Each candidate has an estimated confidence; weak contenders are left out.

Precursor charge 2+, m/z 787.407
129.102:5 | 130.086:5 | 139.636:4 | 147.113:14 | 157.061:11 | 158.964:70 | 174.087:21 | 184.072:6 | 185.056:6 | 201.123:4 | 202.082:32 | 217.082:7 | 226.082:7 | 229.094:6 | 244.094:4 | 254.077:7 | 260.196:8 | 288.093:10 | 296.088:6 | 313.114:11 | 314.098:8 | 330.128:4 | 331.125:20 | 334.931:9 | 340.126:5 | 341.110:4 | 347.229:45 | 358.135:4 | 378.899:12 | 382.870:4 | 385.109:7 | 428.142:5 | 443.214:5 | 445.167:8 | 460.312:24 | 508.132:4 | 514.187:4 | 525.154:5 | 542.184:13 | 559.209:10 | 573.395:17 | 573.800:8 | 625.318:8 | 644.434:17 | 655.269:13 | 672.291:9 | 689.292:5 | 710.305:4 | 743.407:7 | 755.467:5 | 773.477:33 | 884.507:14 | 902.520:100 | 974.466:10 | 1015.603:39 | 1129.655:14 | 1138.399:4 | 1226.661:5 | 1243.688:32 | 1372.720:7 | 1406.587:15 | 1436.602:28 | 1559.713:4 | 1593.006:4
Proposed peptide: NSENNIEEALLSLK
Confidence: 99%
PTMs: none | Chemical formula: C66H112N18O26 | Calculated mass: 1572.7995 Da | Intensity explained: 70% | Organism: Nitrososphaera viennensis | Neutral mass: 1572.799 Da | Stretches of unproven order: N1-S2
Matched peaks:
- y1, 147.113
- y2, 260.196
- y3, 347.229
- y4, 460.312
- y5, 573.395
- y6, 644.434
- y7, 773.477
- y8, 902.520
- y9, 1015.603
- y10, 1129.655
- y11, 1243.688
- y12, 1372.720
- b2, 202.082
- b3, 331.125
- b4, 445.167
- b5, 559.209
- b6, 672.291
- y1-H2O, 129.102
- y1-NH3, 130.086
- y7-H2O, 755.467
- y8-H2O, 884.507
- y11-NH3, 1226.661
- b2-H2O, 184.072
- b2-NH3, 185.056
- b3-H2O, 313.114
- b3-NH3, 314.098
- b4-NH3, 428.142
- b5-NH3, 542.184
- b6-NH3, 655.269
- a2, 174.087
- int(LS), 201.123
- int(SE), 217.082
- int(EN-H2O), 226.082
- int(NN), 229.094
- int(EN), 244.094
- int(EEA), 330.128
- int(ENN-H2O), 340.126
- int(ENN), 358.135
- int(IEEA), 443.214

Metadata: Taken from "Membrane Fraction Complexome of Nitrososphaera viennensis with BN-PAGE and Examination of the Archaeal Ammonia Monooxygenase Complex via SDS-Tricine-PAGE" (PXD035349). Organism of origin: Nitrososphaera viennensis EN76. Recorded for this sample: strain: EN76; material: membrane fraction; medium: freshwater medium with ammonium chloride and pyruvate; setting: continuous bioreactor culture; extract: n-dodecyl-beta-D-maltoside solubilised membrane proteins, gel bands. Enzyme used for proteolysis: trypsin. MS/MS acquired on Q Exactive HF. Where isotope peaks gave a fragment's charge, it was converted to its singly charged m/z.